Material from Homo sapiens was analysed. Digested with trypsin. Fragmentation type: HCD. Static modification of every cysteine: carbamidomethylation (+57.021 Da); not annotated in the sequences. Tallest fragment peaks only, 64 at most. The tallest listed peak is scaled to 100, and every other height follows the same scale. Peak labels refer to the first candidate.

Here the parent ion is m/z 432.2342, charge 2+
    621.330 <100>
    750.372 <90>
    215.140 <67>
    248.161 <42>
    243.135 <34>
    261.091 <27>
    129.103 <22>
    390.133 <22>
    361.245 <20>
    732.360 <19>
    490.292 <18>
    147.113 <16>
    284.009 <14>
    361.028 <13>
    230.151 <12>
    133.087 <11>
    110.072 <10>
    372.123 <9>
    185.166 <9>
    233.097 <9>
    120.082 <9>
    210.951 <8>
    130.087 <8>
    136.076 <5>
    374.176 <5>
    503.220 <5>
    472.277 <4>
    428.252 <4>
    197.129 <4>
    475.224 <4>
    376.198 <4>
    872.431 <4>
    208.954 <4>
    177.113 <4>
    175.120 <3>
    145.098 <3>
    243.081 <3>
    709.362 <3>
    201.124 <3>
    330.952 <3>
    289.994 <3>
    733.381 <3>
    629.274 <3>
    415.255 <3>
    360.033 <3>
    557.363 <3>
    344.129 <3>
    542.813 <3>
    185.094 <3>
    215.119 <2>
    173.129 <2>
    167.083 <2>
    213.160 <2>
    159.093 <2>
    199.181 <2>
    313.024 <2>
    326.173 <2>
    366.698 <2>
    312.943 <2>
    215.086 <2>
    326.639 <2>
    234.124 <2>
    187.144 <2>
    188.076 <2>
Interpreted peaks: y1 = 147.113, y2 = 248.161, y3 = 361.245, y4 = 490.292, y5 = 621.330, y6 = 750.372, b2 = 243.135, b3 = 374.176, b4 = 503.220, y1-H2O = 129.103, y1-NH3 = 130.087, y2-H2O = 230.151, y4-H2O = 472.277, y6-H2O = 732.360, a2 = 215.140, a4 = 475.224, int EM-CO = 233.097, int EM-H2O = 243.081, int EM = 261.091, int EME-H2O = 372.123, int EME = 390.133
Best candidate: IEMEITK (prob. 99%)
Chemical formula: C37H66N8O13S | Calculated mass: 862.4470 Da | Precursor mass error: +7.9 ppm | Intensity explained: 75% | Backbone bonds with an ion: 6 of 6 | Source protein: Intraflagellar transport protein 80 homolog (IFT80, Q9P2H3) | Protein positions: 753-759 | Protein's organism: Homo sapiens